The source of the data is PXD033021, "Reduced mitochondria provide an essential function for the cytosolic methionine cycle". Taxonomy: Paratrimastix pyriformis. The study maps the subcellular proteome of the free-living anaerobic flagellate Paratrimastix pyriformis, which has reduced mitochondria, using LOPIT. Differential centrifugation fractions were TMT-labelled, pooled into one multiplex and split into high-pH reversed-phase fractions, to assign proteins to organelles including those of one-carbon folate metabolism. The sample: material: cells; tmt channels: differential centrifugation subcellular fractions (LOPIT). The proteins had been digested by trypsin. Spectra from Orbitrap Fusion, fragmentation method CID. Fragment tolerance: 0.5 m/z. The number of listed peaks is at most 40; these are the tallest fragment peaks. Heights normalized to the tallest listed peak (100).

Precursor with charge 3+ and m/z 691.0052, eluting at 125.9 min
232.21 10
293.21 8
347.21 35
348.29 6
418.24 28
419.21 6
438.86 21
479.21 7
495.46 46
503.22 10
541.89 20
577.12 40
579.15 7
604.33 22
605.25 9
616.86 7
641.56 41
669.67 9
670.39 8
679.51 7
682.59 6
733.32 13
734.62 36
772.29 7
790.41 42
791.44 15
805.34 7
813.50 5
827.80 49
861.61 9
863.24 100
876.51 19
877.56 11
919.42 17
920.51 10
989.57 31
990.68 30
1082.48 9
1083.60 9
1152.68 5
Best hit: (tmt)-FTTPEAIYEGEWAN(deam)GR - 98%
Modifications: a TMT 6/10/11-plex tag on the N-terminus and deamidation on N14; Molecular formula: C91[13C]4H136N21[15N]O30; Error: +2.0 ppm; Matched intensity: 82%; Bond coverage: 10 of 15; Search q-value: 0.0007; From protein: Phosphatidylinositol-4-phosphate 5-kinase (PAPYR_4355, A0ABQ8UMC9); Protein positions: 289-304; Organism: Paratrimastix pyriformis; Neutral mass: 2069.994 Da; Stretches of unproven order: F1-E5, G15-R16
Labelled peaks: 232.21 y2 | 347.21 y3 | 418.24 y4 | 419.21 y4 isotope | 438.86 b6²⁺ | 495.46 b7²⁺ | 541.89 y9²⁺ | 577.12 b8²⁺ | 604.33 y5 | 605.25 y5 isotope | 641.56 b9²⁺ | 733.32 y6 | 734.62 b11²⁺ | 772.29 y7-H2O | 790.41 y7 | 791.44 y7 isotope | 805.34 b5 | 827.80 b12²⁺ | 863.24 b13²⁺ | 876.51 b6 | 877.56 b6 isotope | 919.42 y8 | 989.57 b7 | 1082.48 y9 | 1152.68 b8